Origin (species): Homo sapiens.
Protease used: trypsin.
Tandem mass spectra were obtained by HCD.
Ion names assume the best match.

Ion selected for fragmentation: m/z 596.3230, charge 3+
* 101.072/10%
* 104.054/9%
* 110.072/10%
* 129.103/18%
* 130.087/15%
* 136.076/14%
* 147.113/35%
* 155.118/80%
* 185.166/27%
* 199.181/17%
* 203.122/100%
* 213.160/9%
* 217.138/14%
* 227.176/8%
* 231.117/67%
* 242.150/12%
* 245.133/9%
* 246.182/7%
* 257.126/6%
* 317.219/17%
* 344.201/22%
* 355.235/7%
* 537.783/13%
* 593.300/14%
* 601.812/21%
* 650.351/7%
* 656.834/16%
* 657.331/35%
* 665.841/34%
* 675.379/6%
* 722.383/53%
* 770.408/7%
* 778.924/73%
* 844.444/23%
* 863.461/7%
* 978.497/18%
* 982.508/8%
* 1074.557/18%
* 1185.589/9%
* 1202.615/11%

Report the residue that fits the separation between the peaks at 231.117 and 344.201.
They sit 113.084 apart, and that matches leucine or isoleucine (L/I) (residue mass 113.084).

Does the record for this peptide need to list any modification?
The answer is no.

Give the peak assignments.
y1 +K = 147.11, y2 +V = 246.18, y3 +A = 317.22, y6 +RSD = 675.38, y10 = 1074.56, y10^2 = 537.78, y11 +Q = 1202.62, y11^2 = 601.81, y12^2 +Q = 665.84, y13^2 +L = 722.38, y14^2 +L = 778.92, y15^2 +M = 844.44, b2 +VM = 231.12, b3 +L = 344.20, y1-H2O = 129.10, y1-NH3 = 130.09, y11-NH3 = 1185.59, y11-NH3^2 = 593.30, y12-H2O^2 = 656.83, y12-NH3^2 = 657.33, a2 = 203.12, internal LL-CO = 199.18, internal ML-CO = 217.14, internal LL = 227.18, internal LQ = 242.15, internal ML = 245.13, internal QQ = 257.13, internal LLQ = 355.24, Imm-Q = 101.07, Imm-M = 104.05

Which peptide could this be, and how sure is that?
VMLLQQGLNDRSDAVK [confident]